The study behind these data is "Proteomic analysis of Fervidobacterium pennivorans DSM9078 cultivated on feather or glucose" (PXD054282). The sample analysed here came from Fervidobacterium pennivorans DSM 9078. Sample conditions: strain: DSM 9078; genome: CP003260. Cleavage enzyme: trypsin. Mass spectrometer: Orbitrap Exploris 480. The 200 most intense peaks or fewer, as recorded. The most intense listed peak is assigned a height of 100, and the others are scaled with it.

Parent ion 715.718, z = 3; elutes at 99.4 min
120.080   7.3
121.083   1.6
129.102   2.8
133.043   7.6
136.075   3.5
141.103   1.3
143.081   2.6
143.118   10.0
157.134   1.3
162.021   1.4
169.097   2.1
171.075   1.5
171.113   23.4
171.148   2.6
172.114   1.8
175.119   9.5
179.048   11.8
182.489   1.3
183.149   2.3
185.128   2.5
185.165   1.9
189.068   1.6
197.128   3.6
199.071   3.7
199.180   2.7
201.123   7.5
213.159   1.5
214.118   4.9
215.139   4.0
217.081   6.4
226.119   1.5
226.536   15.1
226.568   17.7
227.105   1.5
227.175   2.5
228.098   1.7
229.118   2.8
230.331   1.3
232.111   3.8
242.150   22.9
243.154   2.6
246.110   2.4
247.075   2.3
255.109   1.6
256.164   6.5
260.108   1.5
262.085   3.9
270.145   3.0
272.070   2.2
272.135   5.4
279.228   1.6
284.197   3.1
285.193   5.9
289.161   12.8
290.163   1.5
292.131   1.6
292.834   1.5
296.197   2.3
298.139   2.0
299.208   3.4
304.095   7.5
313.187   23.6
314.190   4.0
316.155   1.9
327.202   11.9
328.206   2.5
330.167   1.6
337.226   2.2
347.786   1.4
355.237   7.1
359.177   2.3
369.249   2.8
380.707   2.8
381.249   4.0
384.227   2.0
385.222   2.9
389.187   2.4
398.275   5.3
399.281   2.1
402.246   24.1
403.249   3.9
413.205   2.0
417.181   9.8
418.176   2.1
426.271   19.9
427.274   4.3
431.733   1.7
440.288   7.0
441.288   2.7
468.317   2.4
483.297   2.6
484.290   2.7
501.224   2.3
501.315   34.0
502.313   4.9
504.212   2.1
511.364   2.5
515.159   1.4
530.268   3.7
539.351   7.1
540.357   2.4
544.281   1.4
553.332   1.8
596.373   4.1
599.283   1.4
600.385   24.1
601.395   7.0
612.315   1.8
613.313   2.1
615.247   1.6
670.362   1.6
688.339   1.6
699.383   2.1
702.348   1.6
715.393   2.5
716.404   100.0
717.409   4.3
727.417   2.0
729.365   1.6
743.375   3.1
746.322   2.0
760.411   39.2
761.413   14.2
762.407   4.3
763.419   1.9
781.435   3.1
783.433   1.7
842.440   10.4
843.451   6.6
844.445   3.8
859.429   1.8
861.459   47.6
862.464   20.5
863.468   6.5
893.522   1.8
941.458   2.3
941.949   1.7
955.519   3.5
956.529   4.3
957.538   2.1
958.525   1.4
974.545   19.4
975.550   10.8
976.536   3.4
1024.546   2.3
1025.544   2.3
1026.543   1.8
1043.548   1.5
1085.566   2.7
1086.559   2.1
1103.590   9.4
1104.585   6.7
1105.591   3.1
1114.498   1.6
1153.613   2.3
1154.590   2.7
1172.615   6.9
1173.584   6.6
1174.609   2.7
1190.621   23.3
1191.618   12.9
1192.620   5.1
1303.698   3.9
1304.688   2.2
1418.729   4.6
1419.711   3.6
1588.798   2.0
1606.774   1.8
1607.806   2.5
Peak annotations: 175.119 y1; 289.161 y2; 402.246 y3; 501.315 y4; 600.385 y5; 760.411 y6; 380.707 y6++; 861.459 y7; 974.545 y8; 1103.590 y9; 1190.621 y10; 1303.698 y11; 1418.729 y12; 1606.774 y14; 171.113 b2; 242.150 b3; 313.187 b4; 426.271 b5; 539.351 b6; 596.373 b7; 727.417 b8; 842.440 b9; 955.519 b10; 272.135 y2-NH3; 385.222 y3-NH3; 484.290 y4-NH3; 956.529 y8-H2O; 1085.566 y9-H2O; 1172.615 y10-H2O; 1173.584 y10-NH3; 1024.546 b11-H2O; 143.118 a2; 285.193 a4; 398.275 a5; 143.081 internal AA; 157.134 internal AI-CO; 185.128 internal AI; 185.165 internal VL-CO; 189.068 internal GM; 197.128 internal LT-H2O; 199.071 internal SE-H2O; 199.180 internal IL-CO; 201.123 internal IS; 213.159 internal VL; 214.118 internal AAA; 215.139 internal LT; 217.081 internal SE; 227.175 internal IL; 229.118 internal DI; 232.111 internal C[Carbamidomethyl]V-CO; 247.075 internal MD; 256.164 internal AAI; 260.108 internal C[Carbamidomethyl]V; 262.085 internal TC[Carbamidomethyl]; 284.197 internal ILG; 304.095 internal GMD; 327.202 internal VLN; 330.167 internal ISE; 359.177 internal C[Carbamidomethyl]VV; 369.249 internal AAIL; 417.181 internal LGMD; 504.212 internal ELTC[Carbamidomethyl]; 133.043 C(cam) immonium; 172.114 b2 M+1; 243.154 b3 M+1; 290.163 y2 M+1; 314.190 b4 M+1; 328.206 internal VLN M+1; 399.281 a5 M+1; 403.249 y3 M+1; 427.274 b5 M+1; 540.357 b6 M+1; 761.413 y6 M+1; 843.451 b9 M+1; 862.464 y7 M+1; 863.468 y7 M+2; 957.538 y8-H2O M+1; 975.550 y8 M+1; 1025.544 b11-H2O M+1; 1026.543 b11-H2O M+2; 1104.585 y9 M+1; 1105.591 y9 M+2; 1191.618 y10 M+1; 1192.620 y10 M+2
Assignment: VAAAILGMDISELTC[Carbamidomethyl]VVLNR - 99%
Matched intensity: 66%
From protein: Fructose-1,6-bisphosphatase (Ferpe_1596, H9UDR2)
Protein positions: 147-166
Observed mass: 2144.132 Da